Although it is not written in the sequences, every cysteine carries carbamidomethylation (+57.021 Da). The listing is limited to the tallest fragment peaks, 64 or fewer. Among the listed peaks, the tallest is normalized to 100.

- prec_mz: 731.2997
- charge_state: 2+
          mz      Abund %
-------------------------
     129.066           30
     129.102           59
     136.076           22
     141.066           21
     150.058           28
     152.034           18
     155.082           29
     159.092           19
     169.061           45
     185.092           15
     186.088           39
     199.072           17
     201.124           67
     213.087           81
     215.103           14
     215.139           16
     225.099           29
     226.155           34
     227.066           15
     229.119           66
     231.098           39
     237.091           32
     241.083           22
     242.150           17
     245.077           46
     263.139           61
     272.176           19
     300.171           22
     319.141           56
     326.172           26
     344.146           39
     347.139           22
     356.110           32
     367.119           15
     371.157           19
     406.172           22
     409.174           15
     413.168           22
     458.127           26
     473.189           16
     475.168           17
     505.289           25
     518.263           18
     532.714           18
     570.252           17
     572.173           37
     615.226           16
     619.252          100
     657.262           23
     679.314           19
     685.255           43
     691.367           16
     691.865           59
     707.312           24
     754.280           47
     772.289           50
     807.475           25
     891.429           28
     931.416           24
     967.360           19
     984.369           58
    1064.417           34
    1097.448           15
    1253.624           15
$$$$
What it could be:
1) CCHGGLSPDLQSM (confidence 99%)
Modified residues: only the fixed ones; Calculated mass: 1460.5847 Da; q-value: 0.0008; Source protein: Serine/threonine-protein phosphatase PP1-beta (gsp-2, P48727); Position in protein: 170-182; Taxon: Caenorhabditis elegans
Interpreted peaks:
- y1, 150.058
- y2, 237.091
- y3-H2O, 347.139
- b3, 458.127
- b5, 572.173
- a6, 657.262
- b6, 685.255
- b7-H2O, 754.280
- b7, 772.289
- b9, 984.369
- b10, 1097.448

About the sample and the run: Sample: Caenorhabditis elegans. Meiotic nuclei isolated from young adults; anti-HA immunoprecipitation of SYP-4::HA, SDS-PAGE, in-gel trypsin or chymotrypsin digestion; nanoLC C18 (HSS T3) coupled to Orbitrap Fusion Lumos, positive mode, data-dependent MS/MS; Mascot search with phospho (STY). Sample details: strain: syp-4::ha(ie29); gfp::cosa-1(meIs8); genotype: HA-tagged SYP-4, GFP-tagged COSA-1; material: meiotic nuclei from germline; time: young adult (48 hours after L1); medium: peptone-enriched nematode growth medium with E. coli OP50; treatment: bait: anti-HA antibody (SYP-4::HA); extract: anti-HA immunoprecipitation, in-gel digestion. Protease used: chymotrypsin.